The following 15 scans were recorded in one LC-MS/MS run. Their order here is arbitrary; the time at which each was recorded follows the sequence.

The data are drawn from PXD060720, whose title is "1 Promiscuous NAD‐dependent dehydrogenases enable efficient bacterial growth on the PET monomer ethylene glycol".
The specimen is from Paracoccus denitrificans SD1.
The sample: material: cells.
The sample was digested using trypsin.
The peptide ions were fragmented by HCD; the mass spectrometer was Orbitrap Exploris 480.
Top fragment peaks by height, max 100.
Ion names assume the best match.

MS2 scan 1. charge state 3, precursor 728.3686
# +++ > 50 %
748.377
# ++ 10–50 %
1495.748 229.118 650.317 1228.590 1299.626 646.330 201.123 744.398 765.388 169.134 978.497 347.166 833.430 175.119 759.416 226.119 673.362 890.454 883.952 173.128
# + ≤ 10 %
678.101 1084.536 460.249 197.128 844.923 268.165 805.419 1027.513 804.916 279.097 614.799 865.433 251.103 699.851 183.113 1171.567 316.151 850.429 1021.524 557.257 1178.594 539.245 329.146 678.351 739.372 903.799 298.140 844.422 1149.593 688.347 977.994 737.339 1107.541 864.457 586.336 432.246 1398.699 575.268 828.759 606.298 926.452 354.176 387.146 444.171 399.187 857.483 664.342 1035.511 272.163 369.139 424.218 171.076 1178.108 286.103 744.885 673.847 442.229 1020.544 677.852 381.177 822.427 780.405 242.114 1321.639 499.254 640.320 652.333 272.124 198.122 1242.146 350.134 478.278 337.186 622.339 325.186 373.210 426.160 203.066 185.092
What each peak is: 175.12 (y1 +R), 347.17 (y3 +GD), 460.25 (y4 +I), 646.33 (y5 +W), 759.42 (y6 +I), 890.45 (y7 +M), 1027.51 (y8 +H), 1084.54 (y9 +G), 1171.57 (y10 +S), 1228.59 (y11 +G), 614.80 (y11 2+), 1299.63 (y12 +A), 650.32 (y12 2+), 1398.70 (y13 +V), 699.85 (y13 2+), 1495.75 (y14 +P), 748.38 (y14 2+), 804.92 (y15 2+ +L), 833.43 (y16 2+ +G), 883.95 (y17 2+ +T), 977.99 (y19 2+ +ST), 652.33 (y19 3+), 1035.51 (y20 2+ +D), 229.12 (b2 +ID), 316.15 (b3 +S), 575.27 (b6 +TTG), 688.35 (b7 +L), 739.37 (y14-H2O 2+), 298.14 (b3-H2O), 399.19 (b4-H2O), 557.26 (b6-H2O), 201.12 (a2), 169.13 (internal PV-CO), 197.13 (internal PV), 203.07 (internal DS), 268.17 (internal GLP), 272.16 (internal TGL), 325.19 (internal PVAG), 373.21 (internal TTGL), 805.42 (y15 2+ M+1)
Best match: IDSTTGLPVAGSGHMIWIGDR (prob. 99%)
Looks chimeric with: DYAENVTADFGVR (2+), giving 279.10 (b2), 350.13 (b3), 478.28 (y4), 664.34 (y6), 765.39 (y7), 864.46 (y8), 978.50 (y9), 1107.54 (y10)
Elution time: 73.5 minutes

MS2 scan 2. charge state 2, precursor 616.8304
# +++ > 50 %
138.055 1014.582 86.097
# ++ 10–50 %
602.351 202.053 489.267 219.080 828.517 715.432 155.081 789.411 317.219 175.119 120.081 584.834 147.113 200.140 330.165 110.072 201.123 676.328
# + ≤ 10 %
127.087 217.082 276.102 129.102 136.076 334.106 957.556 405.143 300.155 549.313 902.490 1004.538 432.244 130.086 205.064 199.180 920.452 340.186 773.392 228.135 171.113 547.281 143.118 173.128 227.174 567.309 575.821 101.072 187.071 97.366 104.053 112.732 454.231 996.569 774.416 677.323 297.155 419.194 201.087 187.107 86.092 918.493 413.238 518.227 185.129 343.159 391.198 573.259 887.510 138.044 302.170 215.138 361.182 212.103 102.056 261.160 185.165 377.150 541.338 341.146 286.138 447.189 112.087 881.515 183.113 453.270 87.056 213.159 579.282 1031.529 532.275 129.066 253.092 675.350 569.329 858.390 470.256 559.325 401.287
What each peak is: 147.11 (y1 +K), 317.22 (y3 +GL), 432.24 (y4 +D), 489.27 (y5 +G), 602.35 (y6 +L), 715.43 (y7 +I), 828.52 (y8 +L), 957.56 (y9 +E), 1014.58 (y10 +G), 219.08 (b2 +AM(+15.99)), 276.10 (b3 +G), 405.14 (b4 +E), 518.23 (b5 +L), 129.10 (y1-H2O), 130.09 (y1-NH3), 996.57 (y10-H2O), 155.08 (b2-CH4SO), 212.10 (b3-CH4SO), 341.15 (b4-CH4SO), 454.23 (b5-CH4SO), 567.31 (b6-CH4SO), 377.15 (a4), 584.83 (parent-CH4SO 2+), 143.12 (internal LG-CO), 171.11 (internal LG), 187.07 (internal GE), 199.18 (internal LI-CO), 205.06 (internal M(+15.99)G), 227.17 (internal LI), 286.14 (internal LGD), 300.16 (internal GEL), 334.11 (internal M(+15.99)GE), 343.16 (internal LGDG), 413.24 (internal GELI), 447.19 (internal M(+15.99)GEL), 86.10 (imm L/I), 102.06 (imm E), 104.05 (imm M)
Best match: AM(+15.99)GELILGDGLK (prob. 99%)
Elution time: 56.4 minutes

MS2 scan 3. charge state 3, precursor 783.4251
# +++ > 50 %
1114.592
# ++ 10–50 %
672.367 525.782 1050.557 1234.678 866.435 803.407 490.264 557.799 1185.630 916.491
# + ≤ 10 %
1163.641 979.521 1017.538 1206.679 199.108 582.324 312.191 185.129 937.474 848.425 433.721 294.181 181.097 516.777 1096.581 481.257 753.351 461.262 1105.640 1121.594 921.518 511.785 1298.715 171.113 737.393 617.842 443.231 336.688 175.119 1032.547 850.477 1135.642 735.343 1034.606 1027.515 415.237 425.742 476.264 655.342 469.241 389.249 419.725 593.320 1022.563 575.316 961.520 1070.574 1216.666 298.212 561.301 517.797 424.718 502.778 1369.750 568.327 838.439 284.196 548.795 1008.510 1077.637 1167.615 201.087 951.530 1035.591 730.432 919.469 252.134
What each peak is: 175.12 (y1 +R), 389.25 (y3 +TI), 575.32 (y5 +GE), 672.37 (y6 +P), 336.69 (y6 2+), 803.41 (y7 +M), 916.49 (y8 +I), 1017.54 (y9 +T), 1114.59 (y10 +P), 557.80 (y10 2+), 1185.63 (y11 +A), 593.32 (y11 2+), 1298.72 (y12 +L), 1369.75 (y13 +A), 753.35 (b7), 866.44 (b8 +I), 433.72 (b8 2+), 979.52 (b9 +I), 490.26 (b9 2+), 1050.56 (b10 +A), 525.78 (b10 2+), 1163.64 (b11 +L), 582.32 (b11 2+), 1234.68 (b12 +A), 617.84 (b12 2+), 655.34 (y6-NH3), 1096.58 (y10-H2O), 548.80 (y10-H2O 2+), 1167.62 (y11-H2O), 735.34 (b7-H2O), 848.43 (b8-H2O), 424.72 (b8-H2O 2+), 481.26 (b9-H2O 2+), 1032.55 (b10-H2O), 516.78 (b10-H2O 2+), 1216.67 (b12-H2O), 199.11 (a2), 838.44 (a8), 951.53 (a9), 1022.56 (a10), 1135.64 (a11), 1206.68 (a12), 171.11 (internal GI), 185.13 (internal IA), 284.20 (internal GII), 294.18 (internal PTI-H2O), 298.21 (internal IIA), 312.19 (internal PTI), 443.23 (internal PTIM)
Best match: EPRPESGIIALAPTIMPGETIR (prob. 99%)
Elution time: 84.5 minutes

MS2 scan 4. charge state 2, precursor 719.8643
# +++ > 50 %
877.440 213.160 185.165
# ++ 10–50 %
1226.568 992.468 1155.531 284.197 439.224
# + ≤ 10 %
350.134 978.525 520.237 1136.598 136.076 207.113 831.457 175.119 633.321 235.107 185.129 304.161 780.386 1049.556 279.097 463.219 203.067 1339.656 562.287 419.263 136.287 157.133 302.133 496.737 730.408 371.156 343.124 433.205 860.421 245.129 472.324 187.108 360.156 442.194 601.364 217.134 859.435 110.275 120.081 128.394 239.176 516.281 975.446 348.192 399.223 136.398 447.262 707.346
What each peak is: 175.12 (y1 +R), 304.16 (y2 +E), 433.21 (y3 +E), 520.24 (y4 +S), 633.32 (y5 +L), 780.39 (y6 +F), 877.44 (y7 +P), 439.22 (y7 2+), 992.47 (y8 +D), 496.74 (y8 2+), 1155.53 (y9 +Y), 1226.57 (y10 +A), 1339.66 (y11 +L), 213.16 (b2 +VL), 284.20 (b3 +A), 447.26 (b4 +Y), 562.29 (b5 +D), 859.44 (y7-H2O), 860.42 (y7-NH3), 975.45 (y8-NH3), 185.17 (a2), 419.26 (a4), 157.13 (internal LA-CO), 185.13 (internal LA), 207.11 (internal AY-CO), 217.13 (internal PF-CO), 235.11 (internal AY), 245.13 (internal PF), 279.10 (internal YD), 348.19 (internal LAY), 350.13 (internal AYD), 360.16 (internal DPF), 463.22 (internal LAYD), 120.08 (imm F), 136.08 (imm Y)
Best match: VLAYDPFLSEER (prob. 99%)
Elution time: 70.1 minutes

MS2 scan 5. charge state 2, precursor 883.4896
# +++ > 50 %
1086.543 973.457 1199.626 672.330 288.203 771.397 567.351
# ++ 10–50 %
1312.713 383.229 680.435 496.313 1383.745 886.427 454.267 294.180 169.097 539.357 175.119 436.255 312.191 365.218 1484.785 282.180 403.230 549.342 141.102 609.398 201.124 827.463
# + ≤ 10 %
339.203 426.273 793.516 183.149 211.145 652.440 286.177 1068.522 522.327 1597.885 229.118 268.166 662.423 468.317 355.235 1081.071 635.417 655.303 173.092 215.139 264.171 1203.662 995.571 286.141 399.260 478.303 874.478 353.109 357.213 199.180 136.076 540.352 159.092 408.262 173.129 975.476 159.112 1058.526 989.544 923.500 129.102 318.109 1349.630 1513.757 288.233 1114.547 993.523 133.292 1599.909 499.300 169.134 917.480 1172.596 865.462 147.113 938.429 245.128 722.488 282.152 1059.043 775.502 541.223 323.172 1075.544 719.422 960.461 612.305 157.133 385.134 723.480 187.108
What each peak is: 175.12 (y1 +R), 288.20 (y2 +L), 403.23 (y3 +D), 672.33 (y6 +PGD), 771.40 (y7 +V), 886.43 (y8 +D), 973.46 (y9 +S), 1086.54 (y10 +L), 1199.63 (y11 +I), 1312.71 (y12 +L), 1383.75 (y13 +A), 1484.79 (y14 +T), 1597.89 (y15 +L), 169.10 (b2 +AP), 282.18 (b3 +L), 383.23 (b4 +T), 454.27 (b5 +A), 567.35 (b6 +L), 680.44 (b7 +I), 793.52 (b8 +L), 995.57 (b10 +SD), 655.30 (y6-NH3), 1068.52 (y10-H2O), 264.17 (b3-H2O), 365.22 (b4-H2O), 436.26 (b5-H2O), 549.34 (b6-H2O), 662.42 (b7-H2O), 775.50 (b8-H2O), 141.10 (a2), 355.24 (a4), 426.27 (a5), 539.36 (a6), 652.44 (a7), 874.48 (parent-H2O 2+), 173.09 (internal TA), 173.13 (internal LS-CO), 183.15 (internal PL-CO), 201.12 (internal LS), 211.15 (internal PL), 215.14 (internal LT), 229.12 (internal DL), 268.17 (internal LTA-H2O), 286.18 (internal LTA), 294.18 (internal PLT-H2O), 312.19 (internal PLT), 385.13 (internal PGDD), 399.26 (internal LTAL), 496.31 (internal PLTAL), 609.40 (internal PLTALI)
Best match: APLTALILSDVPGDDLR (prob. 99%)
Elution time: 96.8 minutes

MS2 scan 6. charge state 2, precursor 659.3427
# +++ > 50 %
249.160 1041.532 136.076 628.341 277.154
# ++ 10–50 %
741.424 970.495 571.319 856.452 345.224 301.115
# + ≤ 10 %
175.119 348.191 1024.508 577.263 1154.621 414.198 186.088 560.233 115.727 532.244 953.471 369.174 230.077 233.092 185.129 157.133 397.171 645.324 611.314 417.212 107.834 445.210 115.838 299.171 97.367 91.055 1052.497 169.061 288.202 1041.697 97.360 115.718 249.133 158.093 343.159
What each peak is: 175.12 (y1 +R), 288.20 (y2 +I), 345.22 (y3 +G), 571.32 (y5 +PE), 628.34 (y6 +G), 741.42 (y7 +L), 856.45 (y8 +D), 970.50 (y9 +N), 1041.53 (y10 +A), 1154.62 (y11 +L), 277.15 (b2 +YL), 348.19 (b3 +A), 577.26 (b5 +ND), 158.09 (y1-NH3), 611.31 (y6-NH3), 953.47 (y9-NH3), 1024.51 (y10-NH3), 445.21 (b4-NH3), 560.23 (b5-NH3), 249.16 (a2), 157.13 (internal LA-CO), 185.13 (internal LA), 186.09 (internal AN), 230.08 (internal ND), 299.17 (internal LAN), 301.12 (internal AND), 343.16 (internal NDL), 414.20 (internal LAND), 136.08 (imm Y)
Best match: YLANDLGPEGIR (prob. 99%)
Elution time: 48.5 minutes

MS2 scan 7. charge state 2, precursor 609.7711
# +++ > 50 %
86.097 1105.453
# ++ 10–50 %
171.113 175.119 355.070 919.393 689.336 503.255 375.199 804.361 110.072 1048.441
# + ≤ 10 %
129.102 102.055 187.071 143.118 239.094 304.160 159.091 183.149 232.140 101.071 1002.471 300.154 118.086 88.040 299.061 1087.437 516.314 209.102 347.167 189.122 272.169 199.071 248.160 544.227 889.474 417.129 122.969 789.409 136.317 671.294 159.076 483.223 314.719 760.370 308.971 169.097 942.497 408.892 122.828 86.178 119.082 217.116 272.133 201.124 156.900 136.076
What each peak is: 175.12 (y1 +R), 304.16 (y2 +E), 375.20 (y3 +A), 503.26 (y4 +Q), 689.34 (y5 +W), 804.36 (y6 +D), 919.39 (y7 +D), 1048.44 (y8 +E), 1105.45 (y9 +G), 171.11 (b2 +IG), 300.15 (b3 +E), 1087.44 (y9-H2O), 544.23 (y9-H2O 2+), 143.12 (a2), 159.08 (internal GE-CO), 187.07 (internal GE), 86.10 (imm L/I), 88.04 (imm D), 101.07 (imm Q), 102.06 (imm E), 159.09 (imm W)
Best match: IGEDDWQAER (prob. 99%)
Elution time: 28.7 minutes

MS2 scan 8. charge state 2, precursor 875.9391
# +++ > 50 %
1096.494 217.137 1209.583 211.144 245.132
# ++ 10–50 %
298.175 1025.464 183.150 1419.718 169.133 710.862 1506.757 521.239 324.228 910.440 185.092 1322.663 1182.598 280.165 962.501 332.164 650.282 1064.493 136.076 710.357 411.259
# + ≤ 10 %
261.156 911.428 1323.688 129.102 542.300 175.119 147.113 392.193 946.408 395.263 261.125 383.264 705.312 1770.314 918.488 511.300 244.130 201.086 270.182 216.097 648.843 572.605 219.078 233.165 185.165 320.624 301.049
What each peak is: 147.11 (y1 +K), 261.16 (y2 +N), 392.19 (y3 +M), 521.24 (y4 +E), 650.28 (y5 +E), 910.44 (y7 +FI), 1025.46 (y8 +D), 1096.49 (y9 +A), 1209.58 (y10 +I), 1322.66 (y11 +L), 1419.72 (y12 +P), 710.36 (y12 2+), 1506.76 (y13 +S), 245.13 (b2 +IM), 332.16 (b3 +S), 542.30 (b5 +PL), 129.10 (y1-H2O), 244.13 (y2-NH3), 217.14 (a2), 183.15 (internal PL-CO), 185.09 (internal SP), 211.14 (internal PL), 219.08 (internal MS), 280.17 (internal SPL-H2O), 298.18 (internal SPL), 324.23 (internal PLI), 395.26 (internal PLIA), 411.26 (internal SPLI)
Best match: IMSPLIADFIEEMNK (prob. 99%)
Elution time: 113.0 minutes

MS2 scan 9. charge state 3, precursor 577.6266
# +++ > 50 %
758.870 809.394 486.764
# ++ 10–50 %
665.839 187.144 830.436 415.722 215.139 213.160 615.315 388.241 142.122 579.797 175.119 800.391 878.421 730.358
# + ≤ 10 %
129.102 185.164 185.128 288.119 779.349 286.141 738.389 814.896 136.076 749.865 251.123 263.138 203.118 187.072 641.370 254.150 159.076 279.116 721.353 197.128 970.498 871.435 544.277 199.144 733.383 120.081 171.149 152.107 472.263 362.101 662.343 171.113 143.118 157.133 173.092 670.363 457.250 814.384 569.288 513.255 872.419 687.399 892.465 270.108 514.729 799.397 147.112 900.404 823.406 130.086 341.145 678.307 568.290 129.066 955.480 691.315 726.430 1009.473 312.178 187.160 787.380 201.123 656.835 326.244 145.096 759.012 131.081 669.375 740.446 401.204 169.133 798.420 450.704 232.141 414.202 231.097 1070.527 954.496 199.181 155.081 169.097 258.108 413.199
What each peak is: 175.12 (y1 +R), 388.24 (y3 +GR), 486.76 (y9 2+), 544.28 (y10 2+ +D), 579.80 (y11 2+ +A), 615.32 (y12 2+ +A), 665.84 (y13 2+ +T), 730.36 (y14 2+ +E), 758.87 (y15 2+ +G), 809.39 (y16 2+ +T), 215.14 (b2 +IT), 401.20 (b4 +GE), 669.38 (y6-H2O), 670.36 (y6-NH3), 798.42 (y7-H2O), 799.40 (y7-NH3), 1070.53 (y10-NH3), 656.84 (y13-H2O 2+), 721.35 (y14-H2O 2+), 749.87 (y15-H2O 2+), 800.39 (y16-H2O 2+), 197.13 (b2-H2O), 254.15 (b3-H2O), 187.14 (a2), 131.08 (internal TG-CO), 145.10 (internal TA-CO), 155.08 (internal TA-H2O), 157.13 (internal LA-CO), 159.08 (internal TG), 173.09 (internal TA), 185.13 (internal LA), 187.07 (internal GE), 231.10 (internal ET), 258.11 (internal AAD), 270.11 (internal TGE-H2O), 286.14 (internal GVE), 288.12 (internal TGE)
Best match: ITGETAADGVELADGRR (prob. 99%)
Looks chimeric with: VLIPAGSQSGVK (2+), giving 147.11 (y1), 213.16 (b2), 326.24 (b3), 662.34 (y7), 733.38 (y8), 830.44 (y9)
Elution time: 32.7 minutes

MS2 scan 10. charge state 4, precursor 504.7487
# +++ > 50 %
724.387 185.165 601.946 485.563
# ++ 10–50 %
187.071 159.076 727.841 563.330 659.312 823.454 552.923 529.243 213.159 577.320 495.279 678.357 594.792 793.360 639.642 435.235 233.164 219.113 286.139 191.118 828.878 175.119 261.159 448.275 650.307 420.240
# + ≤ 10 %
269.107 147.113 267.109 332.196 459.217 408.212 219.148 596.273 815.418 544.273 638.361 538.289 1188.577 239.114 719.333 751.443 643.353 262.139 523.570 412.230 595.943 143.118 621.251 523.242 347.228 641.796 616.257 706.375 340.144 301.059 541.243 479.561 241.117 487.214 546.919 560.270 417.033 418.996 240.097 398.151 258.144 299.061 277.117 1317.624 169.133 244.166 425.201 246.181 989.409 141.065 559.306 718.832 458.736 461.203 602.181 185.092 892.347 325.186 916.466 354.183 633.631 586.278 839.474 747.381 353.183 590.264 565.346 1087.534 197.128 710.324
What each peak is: 175.12 (y1 +R), 435.24 (y3 +PY), 563.33 (y4 +K), 678.36 (y5 +D), 815.42 (y6 +H), 408.21 (y6 2+), 916.47 (y7 +T), 458.74 (y7 2+), 1087.53 (y9 +GN), 544.27 (y9 2+), 1188.58 (y10 +T), 594.79 (y10 2+), 1317.62 (y11 +E), 659.31 (y11 2+), 727.84 (y12 2+ +H), 485.56 (y12 3+), 793.36 (y13 2+ +M), 529.24 (y13 3+), 828.88 (y14 2+ +A), 552.92 (y14 3+), 601.95 (y15 3+ +F), 639.64 (y16 3+ +L), 213.16 (b2 +VL), 560.27 (b15 3+), 586.28 (y10-NH3 2+), 650.31 (y11-H2O 2+), 718.83 (y12-H2O 2+), 719.33 (y12-NH3 2+), 185.17 (a2), 141.07 (internal TG-H2O), 159.08 (internal TG), 191.12 (internal FA-CO), 219.11 (internal FA), 233.16 (internal LF-CO), 239.11 (internal TH), 261.16 (internal LF), 267.11 (internal HE), 269.11 (internal MH), 332.20 (internal LFA), 340.14 (internal AMH), 398.15 (internal MHE), 487.21 (internal FAMH)
Best match: VLFAMHETGNTHDKPYR (prob. 99%)
Looks chimeric with: DAVFETTVK (2+), giving 147.11 (y1), 187.07 (b2), 246.18 (y2), 286.14 (b3), 347.23 (y3), 448.28 (y4), 577.32 (y5), 724.39 (y6), 823.45 (y7)
Elution time: 33.7 minutes

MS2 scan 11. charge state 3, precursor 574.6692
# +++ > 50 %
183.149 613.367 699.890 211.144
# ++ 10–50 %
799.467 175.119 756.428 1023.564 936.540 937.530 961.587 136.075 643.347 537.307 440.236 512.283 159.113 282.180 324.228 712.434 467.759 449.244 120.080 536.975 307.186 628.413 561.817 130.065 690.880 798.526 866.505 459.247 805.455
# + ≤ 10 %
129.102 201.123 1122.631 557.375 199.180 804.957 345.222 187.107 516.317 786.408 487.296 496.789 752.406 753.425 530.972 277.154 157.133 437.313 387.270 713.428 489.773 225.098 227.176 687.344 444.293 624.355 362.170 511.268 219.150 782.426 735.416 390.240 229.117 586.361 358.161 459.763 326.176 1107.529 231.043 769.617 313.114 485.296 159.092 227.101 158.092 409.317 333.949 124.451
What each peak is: 175.12 (y1 +R), 387.27 (y3 +VL), 516.32 (y4 +E), 613.37 (y5 +P), 307.19 (y5 2+), 712.43 (y6 +V), 799.47 (y7 +S), 1023.56 (y9 +SH), 512.28 (y9 2+), 1122.63 (y10 +V), 561.82 (y10 2+), 643.35 (y11 2+ +Y), 699.89 (y12 2+ +L), 756.43 (y13 2+ +I), 804.96 (y14 2+ +P), 536.98 (y14 3+), 211.14 (b2 +LP), 324.23 (b3 +I), 437.31 (b4 +L), 158.09 (y1-NH3), 459.76 (y8-H2O 2+), 690.88 (y12-H2O 2+), 183.15 (a2), 409.32 (a4), 159.11 (internal VS-CO), 187.11 (internal VS), 199.18 (internal IL-CO), 201.12 (internal EV-CO), 225.10 (internal SH), 227.10 (internal PE), 227.18 (internal IL), 229.12 (internal EV), 277.15 (internal LY), 390.24 (internal ILY), 586.36 (internal PILYV), 136.08 (imm Y), 537.31 (y14 3+ M+1), 805.46 (y14 2+ M+1)
Best match: LPILYVSHSVPEVLR (prob. 99%)
Elution time: 78.7 minutes

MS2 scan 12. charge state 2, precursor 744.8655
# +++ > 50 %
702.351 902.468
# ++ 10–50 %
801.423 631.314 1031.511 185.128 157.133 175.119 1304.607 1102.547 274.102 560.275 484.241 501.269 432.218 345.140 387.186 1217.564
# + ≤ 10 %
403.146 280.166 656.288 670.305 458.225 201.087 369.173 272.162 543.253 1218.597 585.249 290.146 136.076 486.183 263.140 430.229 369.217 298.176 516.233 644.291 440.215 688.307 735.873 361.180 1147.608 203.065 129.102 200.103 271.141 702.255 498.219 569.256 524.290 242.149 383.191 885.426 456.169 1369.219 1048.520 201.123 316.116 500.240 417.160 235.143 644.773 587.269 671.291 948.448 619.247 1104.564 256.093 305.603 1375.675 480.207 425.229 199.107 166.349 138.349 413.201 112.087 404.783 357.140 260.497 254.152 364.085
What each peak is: 175.12 (y1 +R), 290.15 (y2 +D), 361.18 (y3 +A), 432.22 (y4 +A), 560.28 (y5 +Q), 631.31 (y6 +A), 702.35 (y7 +A), 801.42 (y8 +V), 902.47 (y9 +T), 1031.51 (y10 +E), 1102.55 (y11 +A), 1217.56 (y12 +D), 1304.61 (y13 +S), 185.13 (b2 +LA), 272.16 (b3 +S), 387.19 (b4 +D), 458.23 (b5 +A), 587.27 (b6 +E), 688.31 (b7 +T), 543.25 (y5-NH3), 644.29 (y13-NH3 2+), 254.15 (b3-H2O), 369.17 (b4-H2O), 440.22 (b5-H2O), 569.26 (b6-H2O), 670.31 (b7-H2O), 157.13 (a2), 430.23 (a5), 200.10 (internal AQ), 201.09 (internal AE), 201.12 (internal TV), 203.07 (internal SD), 242.15 (internal VAA), 256.09 (internal ASD-H2O), 271.14 (internal AAQ), 274.10 (internal ASD), 316.12 (internal DAE), 345.14 (internal ASDA), 403.15 (internal SDAE), 417.16 (internal DAET), 112.09 (imm R-NH3)
Best match: LASDAETVAAQAADR (prob. 99%)
Elution time: 32.9 minutes

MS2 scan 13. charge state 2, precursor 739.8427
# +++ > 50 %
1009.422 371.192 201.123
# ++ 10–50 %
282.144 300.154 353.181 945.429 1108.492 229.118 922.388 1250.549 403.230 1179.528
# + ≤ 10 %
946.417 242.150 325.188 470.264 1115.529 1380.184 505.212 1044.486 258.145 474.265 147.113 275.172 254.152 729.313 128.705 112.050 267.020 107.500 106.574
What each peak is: 147.11 (y1 +K), 275.17 (y2 +Q), 403.23 (y4 +GA), 474.27 (y5 +A), 922.39 (y9), 1009.42 (y10 +S), 505.21 (y10 2+), 1108.49 (y11 +V), 1179.53 (y12 +A), 1250.55 (y13 +A), 229.12 (b2 +EV), 300.15 (b3 +A), 371.19 (b4 +A), 470.26 (b5 +V), 258.15 (y2-NH3), 945.43 (y10-CH4SO), 1115.53 (y12-CH4SO), 282.14 (b3-H2O), 353.18 (b4-H2O), 201.12 (a2), 242.15 (internal VAA)
Best match: EVAAVSGM(+15.99)DEAGAQK (prob. 99%)
Elution time: 14.9 minutes

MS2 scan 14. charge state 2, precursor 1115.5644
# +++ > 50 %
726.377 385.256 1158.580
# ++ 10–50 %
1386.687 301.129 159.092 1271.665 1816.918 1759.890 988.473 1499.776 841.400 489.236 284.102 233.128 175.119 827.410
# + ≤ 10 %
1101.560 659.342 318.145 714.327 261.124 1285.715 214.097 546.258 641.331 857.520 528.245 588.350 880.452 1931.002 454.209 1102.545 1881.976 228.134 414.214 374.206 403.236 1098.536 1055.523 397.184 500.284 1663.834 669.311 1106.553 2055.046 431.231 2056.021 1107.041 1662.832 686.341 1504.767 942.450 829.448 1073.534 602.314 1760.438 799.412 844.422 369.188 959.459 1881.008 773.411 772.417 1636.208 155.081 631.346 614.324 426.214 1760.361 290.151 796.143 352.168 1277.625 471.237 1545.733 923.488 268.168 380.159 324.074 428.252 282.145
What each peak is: 175.12 (y1 +R), 385.26 (y3 +PL), 500.28 (y4 +D), 726.38 (y6 +PE), 841.40 (y7 +D), 988.47 (y8 +F), 1101.56 (y9 +L), 1158.58 (y10 +G), 1271.67 (y11 +I), 1386.69 (y12 +D), 1499.78 (y13 +L), 1662.83 (y14 +Y), 1759.89 (y15 +P), 880.45 (y15 2+), 1816.92 (y16 +G), 301.13 (b2 +WN), 414.21 (b3 +L), 471.24 (b4 +G), 959.46 (b8), 1504.77 (b13), 2056.02 (b18), 284.10 (b2-NH3), 397.18 (b3-NH3), 454.21 (b4-NH3), 714.33 (b6-NH3), 827.41 (b7-NH3), 1055.52 (b9-NH3), 1106.55 (parent-H2O 2+), 1107.04 (parent-NH3 2+), 155.08 (internal GP), 228.13 (internal NL), 233.13 (internal PY-CO), 261.12 (internal PY), 268.17 (internal LGP), 318.15 (internal GPY), 374.21 (internal PYL), 431.23 (internal LGPY), 489.24 (internal PYLD), 659.34 (internal PYLDIG), 159.09 (imm W), 1663.83 (y14 M+1)
Best match: WNLGPYLDIGLFDPEDPLR (prob. 99%)
Elution time: 114.2 minutes

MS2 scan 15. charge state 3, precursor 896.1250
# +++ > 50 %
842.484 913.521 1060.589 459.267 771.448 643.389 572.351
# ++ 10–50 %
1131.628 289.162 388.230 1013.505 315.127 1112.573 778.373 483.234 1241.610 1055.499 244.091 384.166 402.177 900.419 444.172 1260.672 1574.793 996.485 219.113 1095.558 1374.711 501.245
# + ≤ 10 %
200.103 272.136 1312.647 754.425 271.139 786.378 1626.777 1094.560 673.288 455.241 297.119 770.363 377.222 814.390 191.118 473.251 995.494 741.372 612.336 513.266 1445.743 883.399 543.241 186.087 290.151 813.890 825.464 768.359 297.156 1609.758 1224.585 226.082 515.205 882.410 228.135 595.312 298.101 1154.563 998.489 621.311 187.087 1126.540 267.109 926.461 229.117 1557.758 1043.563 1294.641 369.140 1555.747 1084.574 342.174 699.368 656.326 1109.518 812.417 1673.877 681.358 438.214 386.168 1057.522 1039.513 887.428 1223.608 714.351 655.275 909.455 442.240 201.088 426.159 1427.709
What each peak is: 289.16 (y2 +NR), 388.23 (y3 +V), 459.27 (y4 +A), 572.35 (y5 +I), 643.39 (y6 +A), 771.45 (y7 +Q), 842.48 (y8 +A), 913.52 (y9 +A), 1060.59 (y10 +F), 1131.63 (y11 +A), 1260.67 (y12 +E), 1374.71 (y13 +N), 1445.74 (y14 +A), 1574.79 (y15 +E), 402.18 (b4), 501.25 (b5 +V), 673.29 (b7 +GD), 786.38 (b8 +L), 900.42 (b9 +N), 1013.51 (b10 +L), 1112.57 (b11 +V), 1241.61 (b12 +E), 1312.65 (b13 +A), 1555.75 (b15 +NE), 1626.78 (b16 +A), 272.14 (y2-NH3), 442.24 (y4-NH3), 754.43 (y7-NH3), 825.46 (y8-NH3), 1043.56 (y10-NH3), 1557.76 (y15-NH3), 384.17 (b4-H2O), 483.23 (b5-H2O), 882.41 (b9-H2O), 883.40 (b9-NH3), 995.49 (b10-H2O), 996.49 (b10-NH3), 1094.56 (b11-H2O), 1223.61 (b12-H2O), 1224.59 (b12-NH3), 1294.64 (b13-H2O), 1609.76 (b16-NH3), 473.25 (a5), 1084.57 (a11), 186.09 (internal AN), 191.12 (internal AF-CO), 200.10 (internal AQ), 201.09 (internal EA), 219.11 (internal AF), 226.08 (internal NE-H2O), 228.14 (internal LN), 229.12 (internal DL), 244.09 (internal NE), 271.14 (internal AAQ), 290.15 (internal AFA), 297.12 (internal EAN-H2O), 315.13 (internal EAN), 386.17 (internal ANEA), 444.17 (internal EANE), 1095.56 (b11-H2O M+1)
Best match: AGWSVGDLNLVEANEAFAAQAIAVNR (prob. 99%)
Elution time: 104.2 minutes